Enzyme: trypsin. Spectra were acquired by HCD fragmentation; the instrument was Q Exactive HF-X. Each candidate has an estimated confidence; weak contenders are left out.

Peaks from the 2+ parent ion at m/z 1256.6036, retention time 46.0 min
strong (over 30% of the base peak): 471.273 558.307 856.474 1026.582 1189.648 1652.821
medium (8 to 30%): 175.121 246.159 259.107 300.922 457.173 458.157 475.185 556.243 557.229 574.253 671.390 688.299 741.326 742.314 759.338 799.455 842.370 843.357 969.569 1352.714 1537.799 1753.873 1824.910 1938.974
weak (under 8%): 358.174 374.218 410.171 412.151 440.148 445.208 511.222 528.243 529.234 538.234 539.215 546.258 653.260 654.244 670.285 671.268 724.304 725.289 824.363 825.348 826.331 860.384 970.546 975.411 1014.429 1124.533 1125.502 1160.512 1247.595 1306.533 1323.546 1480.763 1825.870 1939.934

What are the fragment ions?
175.121 -> y1+, 246.159 -> y2+, 374.218 -> y3+, 471.273 -> y4+, 558.307 -> y5+, 671.390 -> y6+, 799.455 -> y7+, 856.474 -> y8+, 969.569 -> y9+, 1026.582 -> y10+, 1189.648 -> y11+, 1352.714 -> y12+, 1480.763 -> y13+, 1537.799 -> y14+, 1652.821 -> y15+, 1753.873 -> y16+, 1824.910 -> y17+, 475.185 -> b5+, 574.253 -> b6+, 688.299 -> b7+, 759.338 -> b8+, 860.384 -> b9+, 975.411 -> b10+, 457.173 -> b5-H2O+, 458.157 -> b5-NH3+, 556.243 -> b6-H2O+, 557.229 -> b6-NH3+, 670.285 -> b7-H2O+, 671.268 -> b7-NH3+, 741.326 -> b8-H2O+, 742.314 -> b8-NH3+, 842.370 -> b9-H2O+, 843.357 -> b9-NH3+, 1014.429 -> b11-H2O+, 1306.533 -> b13-NH3+, 546.258 -> a6+, 1247.595 -> precursor-H2O++, 259.107 -> internal SGN, 358.174 -> internal SGNV

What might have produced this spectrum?
ESSGNVNATN[Deamidated]GQYYGIGQLSPQAR (99%)

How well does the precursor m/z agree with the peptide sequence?
With a calculated m/z of 1256.5886, the error comes to +12.0 ppm.

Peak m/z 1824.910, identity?
m/z: 1824.910 | Ion: y17+ | Description: the last 17 residues (ATNGQYYGIGQLSPQAR), charge 1+

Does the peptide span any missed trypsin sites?
No, none.